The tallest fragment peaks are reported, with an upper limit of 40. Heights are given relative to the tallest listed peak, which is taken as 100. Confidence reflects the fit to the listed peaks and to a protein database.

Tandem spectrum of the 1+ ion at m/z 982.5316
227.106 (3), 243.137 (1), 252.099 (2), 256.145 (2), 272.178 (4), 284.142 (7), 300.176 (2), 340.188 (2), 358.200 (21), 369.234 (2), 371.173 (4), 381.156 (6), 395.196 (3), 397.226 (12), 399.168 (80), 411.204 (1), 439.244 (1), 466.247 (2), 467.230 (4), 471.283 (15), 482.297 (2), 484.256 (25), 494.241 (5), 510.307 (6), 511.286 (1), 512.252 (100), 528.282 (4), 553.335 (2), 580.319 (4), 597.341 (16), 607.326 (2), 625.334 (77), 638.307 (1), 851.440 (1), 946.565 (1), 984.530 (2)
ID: DPWLLPEI (confident, 99%)
Modified residues: none; Elemental formula: C48H71N9O13; Precursor mass error: +7.3 ppm; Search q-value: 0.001; From protein: Protein mono-ADP-ribosyltransferase PARP12 (PARP12, Q9H0J9); Organism: Homo sapiens; Stretches of unproven order: D1-W3, P6-E7
Fragment annotation: int PE at 227.106, y2-H2O at 243.137, int PW-CO at 256.145, int WL-CO at 272.178, int PW at 284.142, int WL at 300.176, y3-H2O at 340.188, y3 at 358.200, a3 at 371.173, int PWL at 397.226, b3 at 399.168, y4 at 471.283, a4 at 484.256, b4-H2O at 494.241, int PWLL at 510.307, b4 at 512.252, a5 at 597.341, b5-H2O at 607.326, b5 at 625.334, b7 at 851.440

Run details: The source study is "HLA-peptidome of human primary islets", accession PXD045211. The sample was taken from Homo sapiens. Sample details: material: pancreatic islets; clinical group: non-diabetic donor; treatment: none (untreated); extract: HLA class I-bound peptides (W6/32 immunoprecipitation). Proteolytic digestion was not part of the sample preparation. The instrument used was timsTOF SCP.